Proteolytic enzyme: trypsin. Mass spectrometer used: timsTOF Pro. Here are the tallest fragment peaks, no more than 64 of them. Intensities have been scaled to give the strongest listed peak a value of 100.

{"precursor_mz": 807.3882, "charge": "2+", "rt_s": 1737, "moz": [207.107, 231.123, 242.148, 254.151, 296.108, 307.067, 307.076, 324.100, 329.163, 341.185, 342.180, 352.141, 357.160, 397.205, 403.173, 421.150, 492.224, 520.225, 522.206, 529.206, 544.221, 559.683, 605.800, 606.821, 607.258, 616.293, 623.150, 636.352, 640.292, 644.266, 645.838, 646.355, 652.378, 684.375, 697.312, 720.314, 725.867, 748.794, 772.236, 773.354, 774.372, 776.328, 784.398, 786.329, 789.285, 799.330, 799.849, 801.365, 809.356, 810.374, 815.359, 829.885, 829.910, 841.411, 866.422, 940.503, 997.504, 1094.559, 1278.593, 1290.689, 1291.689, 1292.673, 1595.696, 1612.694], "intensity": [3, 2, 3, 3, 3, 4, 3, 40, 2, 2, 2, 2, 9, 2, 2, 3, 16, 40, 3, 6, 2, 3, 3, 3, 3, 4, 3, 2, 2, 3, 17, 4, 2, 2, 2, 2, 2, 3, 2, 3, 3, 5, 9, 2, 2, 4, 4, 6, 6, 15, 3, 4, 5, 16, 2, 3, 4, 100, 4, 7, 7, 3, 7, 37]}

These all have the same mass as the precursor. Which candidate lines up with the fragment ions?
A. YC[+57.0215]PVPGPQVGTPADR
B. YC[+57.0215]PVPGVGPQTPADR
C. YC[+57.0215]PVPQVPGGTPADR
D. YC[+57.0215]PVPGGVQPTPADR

B: YC[+57.0215]PVPGVGPQTPADR. The matched b and y ions number 10 for A, 12 for B, 9 for C and 10 for D.

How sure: 0.99
Interpreted peaks: {"254.151": "internal-VPG", "296.108": "a2+", "324.100": "b2+", "357.160": "internal-C[+57.0215]PV", "421.150": "b3+", "492.224": "a4+", "520.225": "b4+", "645.838": "y13++", "725.867": "y14++", "773.354": "b7+", "784.398": "y7+", "841.411": "y8+", "940.503": "y9+", "997.504": "y10+", "1094.559": "y11+", "1290.689": "y13+", "1291.689": "y13+ iso1"}